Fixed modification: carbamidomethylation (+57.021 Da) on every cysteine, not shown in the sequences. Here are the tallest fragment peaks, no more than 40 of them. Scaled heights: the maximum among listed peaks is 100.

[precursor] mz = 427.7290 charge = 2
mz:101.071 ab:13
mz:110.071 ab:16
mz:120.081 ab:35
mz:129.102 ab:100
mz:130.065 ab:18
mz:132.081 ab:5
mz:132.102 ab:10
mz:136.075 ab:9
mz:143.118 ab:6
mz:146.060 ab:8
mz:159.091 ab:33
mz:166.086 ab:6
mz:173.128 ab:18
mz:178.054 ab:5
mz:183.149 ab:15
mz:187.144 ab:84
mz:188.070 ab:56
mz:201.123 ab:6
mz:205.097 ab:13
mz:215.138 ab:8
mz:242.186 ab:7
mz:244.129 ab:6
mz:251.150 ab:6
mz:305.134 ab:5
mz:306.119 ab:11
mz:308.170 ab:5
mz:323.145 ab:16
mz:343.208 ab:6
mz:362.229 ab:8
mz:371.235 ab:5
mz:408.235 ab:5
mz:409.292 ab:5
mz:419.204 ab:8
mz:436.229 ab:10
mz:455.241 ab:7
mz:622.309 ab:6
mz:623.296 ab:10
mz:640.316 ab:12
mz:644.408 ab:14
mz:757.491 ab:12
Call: TIQGHLW, high, 85%
Modified residues: none | Calculated monoisotopic mass: 853.4446 Da | Error: -1.4 ppm | Bond coverage: 3 of 6 | From protein: Calmodulin-regulated spectrin-associated protein 3 (CAMSAP3, Q9P1Y5) | Position in protein: 1227-1233 | Organism: Homo sapiens | Neutral mass: 853.443 Da | Order not fixed by the main ion series: T1-I2, Q3-G4, H5-L6
Peak assignments:
mz:101.071 ab:13 [imm. Q]
mz:110.071 ab:16 [imm. H]
mz:120.081 ab:35 [unknown]
mz:129.102 ab:100 [unknown]
mz:130.065 ab:18 [unknown]
mz:132.081 ab:5 [unknown]
mz:132.102 ab:10 [unknown]
mz:136.075 ab:9 [unknown]
mz:143.118 ab:6 [unknown]
mz:146.060 ab:8 [unknown]
mz:159.091 ab:33 [imm. W]
mz:166.086 ab:6 [unknown]
mz:173.128 ab:18 [unknown]
mz:178.054 ab:5 [unknown]
mz:183.149 ab:15 [unknown]
mz:187.144 ab:84 [a2]
mz:188.070 ab:56 [unknown]
mz:201.123 ab:6 [unknown]
mz:205.097 ab:13 [y1]
mz:215.138 ab:8 [b2]
mz:242.186 ab:7 [unknown]
mz:244.129 ab:6 [unknown]
mz:251.150 ab:6 [unknown]
mz:305.134 ab:5 [unknown]
mz:306.119 ab:11 [unknown]
mz:308.170 ab:5 [GHL internal]
mz:323.145 ab:16 [QGH internal]
mz:343.208 ab:6 [unknown]
mz:362.229 ab:8 [unknown]
mz:371.235 ab:5 [unknown]
mz:408.235 ab:5 [unknown]
mz:409.292 ab:5 [unknown]
mz:419.204 ab:8 [unknown]
mz:436.229 ab:10 [IQGH internal]
mz:455.241 ab:7 [y3]
mz:622.309 ab:6 [unknown]
mz:623.296 ab:10 [y5-NH3]
mz:640.316 ab:12 [y5]
mz:644.408 ab:14 [unknown]
mz:757.491 ab:12 [unknown]

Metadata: The sample comes from Homo sapiens. Sarkosyl-insoluble filaments were extracted from cortex of individuals with FTLD-TDP Type C and analysed by chymotryptic peptide mass spectrometry. The aim was to identify the proteins that make up the filaments, including ANXA11 together with TDP-43. Runs are STAGE-tip peptide fractions from two individuals. Sample details: material: prefrontal cortex, sarkosyl-insoluble filament extract; clinical group: FTLD-TDP type C; extract: sarkosyl-insoluble, chymotrypsin digest; fraction: 4. The protease here was chymotrypsin. Instrument: Q Exactive Plus (fragmentation by HCD).